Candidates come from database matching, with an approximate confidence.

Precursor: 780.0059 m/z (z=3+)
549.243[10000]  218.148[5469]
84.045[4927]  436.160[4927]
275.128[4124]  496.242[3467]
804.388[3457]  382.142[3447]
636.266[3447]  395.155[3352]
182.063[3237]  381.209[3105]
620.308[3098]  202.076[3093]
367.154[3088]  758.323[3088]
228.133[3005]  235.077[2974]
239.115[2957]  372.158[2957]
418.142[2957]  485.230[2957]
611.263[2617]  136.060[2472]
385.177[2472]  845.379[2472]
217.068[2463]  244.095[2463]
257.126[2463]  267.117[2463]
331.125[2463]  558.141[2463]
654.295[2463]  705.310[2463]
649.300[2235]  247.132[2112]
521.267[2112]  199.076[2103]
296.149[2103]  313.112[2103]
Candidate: M(ox)SSNLSSVVQDSNQSM(ox)DDYAK (prob. 0.90)
Order not shown by the fragments: M1-S2, S3-N4, S7-S15, A20-K21
Fragment assignments:
m/z 218.148: y2
m/z 381.209: y3
m/z 496.242: y4
m/z 611.263: y5
m/z 758.323: y6
m/z 235.077: b2
m/z 436.160: b4
m/z 549.243: b5
m/z 636.266: b6
m/z 217.068: b2-H2O
m/z 372.158: b4-CH4SO
m/z 418.142: b4-H2O
m/z 485.230: b5-CH4SO
m/z 705.310: b7-H2O
m/z 313.112: int. QDS-H2O
m/z 331.125: int. QDS
m/z 84.045: Q-NH3 immonium

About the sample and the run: Sample conditions: organism: Helicobacter pylori. Protease used: trypsin.